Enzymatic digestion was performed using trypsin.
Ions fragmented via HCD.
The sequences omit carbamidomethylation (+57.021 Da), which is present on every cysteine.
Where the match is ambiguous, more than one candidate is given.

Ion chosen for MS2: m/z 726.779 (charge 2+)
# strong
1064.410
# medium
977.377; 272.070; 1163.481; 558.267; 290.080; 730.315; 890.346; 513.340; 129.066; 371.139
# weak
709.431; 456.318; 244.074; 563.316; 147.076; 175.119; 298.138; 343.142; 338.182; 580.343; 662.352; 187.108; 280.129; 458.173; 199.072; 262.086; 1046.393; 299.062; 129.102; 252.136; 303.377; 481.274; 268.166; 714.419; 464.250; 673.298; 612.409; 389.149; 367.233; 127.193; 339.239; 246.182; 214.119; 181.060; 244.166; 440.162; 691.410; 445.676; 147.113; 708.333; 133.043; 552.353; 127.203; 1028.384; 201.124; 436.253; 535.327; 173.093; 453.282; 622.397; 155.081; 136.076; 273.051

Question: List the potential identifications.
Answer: ECVSSCGDGYYR
Conf.: firm

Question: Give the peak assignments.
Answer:
175.119: y1
338.182: y2
558.267: y4
673.298: y5
730.315: y6
890.346: y7
445.676: y7^2
977.377: y8
1064.410: y9
1163.481: y10
290.080: b2
389.149: b3
1046.393: y9-H2O
272.070: b2-H2O
371.139: b3-H2O
458.173: b4-H2O
262.086: a2
187.108: internal-VS
133.043: immonium C(cam)
136.076: immonium Y

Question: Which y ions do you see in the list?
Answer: y1, y2, y4, y5, y6, y7, y8, y9 and y10.

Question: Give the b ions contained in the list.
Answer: b2 and b3.

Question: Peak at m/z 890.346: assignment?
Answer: It is y7 at m/z 890.346: the last 7 residues (CGDGYYR), charge 1+.

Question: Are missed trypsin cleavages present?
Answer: No missed sites.